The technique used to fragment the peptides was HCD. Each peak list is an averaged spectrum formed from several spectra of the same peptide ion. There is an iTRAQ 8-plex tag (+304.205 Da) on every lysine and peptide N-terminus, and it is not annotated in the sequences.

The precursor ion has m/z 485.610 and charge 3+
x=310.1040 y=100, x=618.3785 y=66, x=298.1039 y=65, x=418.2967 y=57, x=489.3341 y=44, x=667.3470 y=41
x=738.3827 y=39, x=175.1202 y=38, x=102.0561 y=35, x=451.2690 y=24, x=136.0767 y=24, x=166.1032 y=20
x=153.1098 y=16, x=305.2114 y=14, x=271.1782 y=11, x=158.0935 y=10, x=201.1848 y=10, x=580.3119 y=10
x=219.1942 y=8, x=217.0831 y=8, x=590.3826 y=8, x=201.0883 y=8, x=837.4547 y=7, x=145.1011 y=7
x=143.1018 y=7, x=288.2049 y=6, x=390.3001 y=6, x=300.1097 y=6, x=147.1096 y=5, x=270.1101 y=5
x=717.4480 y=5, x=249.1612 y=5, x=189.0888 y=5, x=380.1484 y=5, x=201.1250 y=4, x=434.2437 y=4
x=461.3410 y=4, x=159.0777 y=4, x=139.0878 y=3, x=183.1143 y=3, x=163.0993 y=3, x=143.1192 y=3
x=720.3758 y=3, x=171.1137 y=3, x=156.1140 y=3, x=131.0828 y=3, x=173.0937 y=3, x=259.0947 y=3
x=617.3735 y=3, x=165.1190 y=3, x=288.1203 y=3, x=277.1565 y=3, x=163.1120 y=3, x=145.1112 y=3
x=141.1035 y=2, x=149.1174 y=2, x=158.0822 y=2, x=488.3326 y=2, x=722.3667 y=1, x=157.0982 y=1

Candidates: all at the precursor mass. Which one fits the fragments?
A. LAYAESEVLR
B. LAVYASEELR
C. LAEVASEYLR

C; LAEVASEYLR. b and y ions that find a matching peak: 4 for A, 4 for B and 11 for C.

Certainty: 0.99
Matched peaks:
mz,ion
102.0561,imm. E
131.0828,internal AS-CO
136.0767,imm. Y
143.1192,internal VA-CO
158.0935,y1-NH3
159.0777,internal AS
171.1137,internal VA
173.0937,internal AE-CO
175.1202,y1
189.0888,internal SE-CO
201.0883,internal AE
217.0831,internal SE
249.1612,internal YL-CO
270.1101,internal ASE-H2O
271.1782,y2-NH3
277.1565,internal YL
288.1203,internal ASE
288.2049,y2
305.2114,tag ion
380.1484,internal SEY
390.3001,a1
418.2967,b1
434.2437,y3-NH3
451.2690,y3
461.3410,a2
489.3341,b2
580.3119,y4
590.3826,a3
618.3785,b3
667.3470,y5
717.4480,b4
720.3758,y6-H2O
738.3827,y6
837.4547,y7